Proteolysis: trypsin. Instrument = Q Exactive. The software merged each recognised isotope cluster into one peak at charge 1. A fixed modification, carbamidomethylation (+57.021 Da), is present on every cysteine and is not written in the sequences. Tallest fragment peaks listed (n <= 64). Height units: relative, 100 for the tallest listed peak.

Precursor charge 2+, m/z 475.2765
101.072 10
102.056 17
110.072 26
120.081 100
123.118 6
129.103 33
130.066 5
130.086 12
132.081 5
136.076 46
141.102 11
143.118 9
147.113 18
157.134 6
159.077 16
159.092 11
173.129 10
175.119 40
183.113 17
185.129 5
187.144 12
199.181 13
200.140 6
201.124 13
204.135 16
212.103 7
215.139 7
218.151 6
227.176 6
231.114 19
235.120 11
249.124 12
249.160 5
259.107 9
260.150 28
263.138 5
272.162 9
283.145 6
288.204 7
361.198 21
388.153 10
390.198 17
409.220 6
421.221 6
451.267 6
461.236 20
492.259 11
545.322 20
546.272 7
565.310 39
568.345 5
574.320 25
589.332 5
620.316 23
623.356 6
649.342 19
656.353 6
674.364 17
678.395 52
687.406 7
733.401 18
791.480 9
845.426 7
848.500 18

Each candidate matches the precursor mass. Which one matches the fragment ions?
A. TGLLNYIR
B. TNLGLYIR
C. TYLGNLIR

A fits best. Matched b and y ions: 9 for A, 4 for B and 3 for C.

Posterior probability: 99%
Labelled peaks:
Y immonium 136.076
b2 159.077
y1 175.119
b3 272.162
y2 288.204
y3 451.267
y4 565.310
y5 678.395
y6 791.480
y7 848.500